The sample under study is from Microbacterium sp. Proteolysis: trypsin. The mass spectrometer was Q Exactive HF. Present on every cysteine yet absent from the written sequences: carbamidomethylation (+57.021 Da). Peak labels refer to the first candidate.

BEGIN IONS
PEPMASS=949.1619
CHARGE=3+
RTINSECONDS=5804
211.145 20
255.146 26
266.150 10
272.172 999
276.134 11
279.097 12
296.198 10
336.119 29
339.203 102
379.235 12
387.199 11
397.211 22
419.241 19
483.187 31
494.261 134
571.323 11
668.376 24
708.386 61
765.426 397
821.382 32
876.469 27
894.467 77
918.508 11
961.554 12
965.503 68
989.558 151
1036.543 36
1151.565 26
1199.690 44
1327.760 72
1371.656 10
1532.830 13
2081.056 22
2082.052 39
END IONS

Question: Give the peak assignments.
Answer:
y2 272.17
y3 387.20
y6 668.38
y7 765.43
y8 894.47
y9 965.50
y10 1036.54
y11 1151.57
y13 1371.66
b5 571.32
b6 708.39
b8 876.47
b9 989.56
b11 1199.69
b12 1327.76
b19 2081.06
y2-NH3 255.15
int IP 211.15
int PPA 266.15
int QF 276.13
int YD 279.10
int GYD 336.12
int PLQ 339.20
int PAIP 379.24
int PAID 397.21
int IHPA 419.24
int FGYD 483.19
int PPAID 494.26
b19 M+1 2082.05

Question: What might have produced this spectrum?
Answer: ATVWIHPAIPLQFGYDAAEPPAIDPR (prob. 0.99)

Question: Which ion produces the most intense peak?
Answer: m/z 272.172 is labelled y2, which refers to the last 2 residues (PR), charge 1+.

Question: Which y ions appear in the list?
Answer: y2, y3, y6, y7, y8, y9, y10, y11 and y13.